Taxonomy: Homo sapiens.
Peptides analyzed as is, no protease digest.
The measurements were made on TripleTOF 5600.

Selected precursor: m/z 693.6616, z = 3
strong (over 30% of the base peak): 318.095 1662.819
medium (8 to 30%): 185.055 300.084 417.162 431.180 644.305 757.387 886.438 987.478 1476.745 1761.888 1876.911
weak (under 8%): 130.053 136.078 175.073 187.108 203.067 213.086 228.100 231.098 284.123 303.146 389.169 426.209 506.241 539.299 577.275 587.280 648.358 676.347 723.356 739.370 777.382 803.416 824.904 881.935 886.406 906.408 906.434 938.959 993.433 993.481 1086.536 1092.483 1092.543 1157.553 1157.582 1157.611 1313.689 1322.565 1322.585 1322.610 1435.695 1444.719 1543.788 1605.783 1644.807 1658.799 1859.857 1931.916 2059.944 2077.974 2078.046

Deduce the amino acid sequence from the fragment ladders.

The precursor m/z of 693.6616 at charge 3+ translates to a neutral mass of 2077.963 Da.

The y series is read from the C-terminus and starts from water plus a proton (19.018):
y 431.180: +412.162 = a gap, not read here
y 587.280: +156.100 = R
y 644.305: +57.025 = G
y 757.387: +113.082 = L/I
y 886.438: +129.051 = E
y 987.478: +101.040 = T
y 1086.536: +99.058 = V
y 1157.582: +71.046 = A
y 1313.689: +156.107 = R
y 1476.745: +163.056 = Y
y 1605.783: +129.038 = E
y 1662.819: +57.036 = G
y 1761.888: +99.069 = V
y 1876.911: +115.023 = D
Final y -> MH+: 202.06 = a gap (could be A + M, or C + V, or D + S, in either order)

b fragments, read from the N-terminus, starting with one proton (1.007):
b2 203.067: +202.060 = a gap (could be A + M, or C + V, or D + S, in either order)
b3 318.095: +115.028 = D
b4 417.162: +99.067 = V
b 993.433: +576.271 = a gap, not read here
b 1322.585: +329.152 = a gap, not read here
b 1931.916: +609.331 = a gap, not read here
MH+ less water exceeds the last b ion by 129.04, corresponding to E

The complement of y 431.180 lies 283.12 from b 1931.916: a gap (could be P + W, in either order)

These steps get as far as {202.060}DVGEYRAVTELGR{283.12}E, leaving the gaps open. Leu and Ile weigh the same, so both are written L.

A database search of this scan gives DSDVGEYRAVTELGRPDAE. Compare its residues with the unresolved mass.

The gap of 202.060 is DS, calculated 202.059.
The gap of 283.12 is PDA, calculated 283.117.
Whole peptide: calculated 2077.955 Da, measured 2077.963.

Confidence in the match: secure, 99%
Fragment assignments:
| m/z | ion |
|---|---|
| 136.078 | Y immonium |
| 175.073 | a2+ |
| 185.055 | b2-H2O+ |
| 203.067 | b2+ |
| 213.086 | int. PD |
| 231.098 | int. TE |
| 284.123 | int. PDA |
| 300.084 | b3-H2O+ |
| 318.095 | b3+ |
| 389.169 | a4+ |
| 417.162 | b4+ |
| 426.209 | int. GRPD |
| 431.180 | y4+ |
| 506.241 | int. GEYR |
| 587.280 | y5+ |
| 644.305 | y6+ |
| 739.370 | y7-H2O+ |
| 757.387 | y7+ |
| 824.904 | b15++ |
| 886.438 | y8+ |
| 938.959 | y17++ |
| 987.478 | y9+ |
| 993.433 | b9+ |
| 1086.536 | y10+ |
| 1157.582 | y11+ |
| 1313.689 | y12+ |
| 1322.585 | b12+ |
| 1435.695 | b13+ |
| 1476.745 | y13+ |
| 1605.783 | y14+ |
| 1644.807 | y15-H2O+ |
| 1662.819 | y15+ |
| 1761.888 | y16+ |
| 1859.857 | y17-NH3+ |
| 1876.911 | y17+ |
| 1931.916 | b18+ |